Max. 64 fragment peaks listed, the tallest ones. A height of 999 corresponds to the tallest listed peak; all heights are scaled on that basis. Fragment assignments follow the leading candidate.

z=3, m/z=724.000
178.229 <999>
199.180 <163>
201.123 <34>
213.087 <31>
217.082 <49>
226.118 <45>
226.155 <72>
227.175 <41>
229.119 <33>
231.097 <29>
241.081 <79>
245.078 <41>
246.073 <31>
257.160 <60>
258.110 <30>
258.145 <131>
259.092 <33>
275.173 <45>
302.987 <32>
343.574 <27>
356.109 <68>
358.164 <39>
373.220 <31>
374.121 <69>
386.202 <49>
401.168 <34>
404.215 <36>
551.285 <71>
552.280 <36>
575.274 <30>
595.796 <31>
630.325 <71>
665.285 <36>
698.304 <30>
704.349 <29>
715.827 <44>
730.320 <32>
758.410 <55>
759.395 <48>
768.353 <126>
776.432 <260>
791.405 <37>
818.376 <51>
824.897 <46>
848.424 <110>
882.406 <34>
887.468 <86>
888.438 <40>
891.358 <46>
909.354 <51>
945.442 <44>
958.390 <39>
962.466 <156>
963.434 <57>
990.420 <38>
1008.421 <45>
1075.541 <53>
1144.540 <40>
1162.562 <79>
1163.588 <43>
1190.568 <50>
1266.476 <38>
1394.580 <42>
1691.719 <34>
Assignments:
- 257.160: y2-18
- 258.145: y2-17
- 275.173: y2
- 356.109: int(EED-18)
- 358.164: int(EVE)
- 374.121: int(EED)
- 386.202: y3-18
- 404.215: y3
- 551.285: y4
- 630.325: int(PKFEQ)
- 665.285: b5
- 758.410: y6-18
- 759.395: y6-17
- 776.432: y6
- 882.406: y14^2
- 887.468: y7-17
- 909.354: b7
- 990.420: b8-18
- 1008.421: b8
- 1162.562: y9
- 1394.580: b11
Potential peptides:
1. YDKEEDEVEEQPKFEQK (0.99)
Formula: C94H140N22O37; Calculated mass: 2168.9750 Da

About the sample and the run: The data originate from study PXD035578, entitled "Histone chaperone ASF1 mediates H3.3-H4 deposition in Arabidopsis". Origin (species): Arabidopsis thaliana. Conditions of this sample: strain: Col-0; method: IP-MS, 140 min gradient, Orbitrap. Proteolytic enzyme: trypsin. The method of fragmentation was HCD.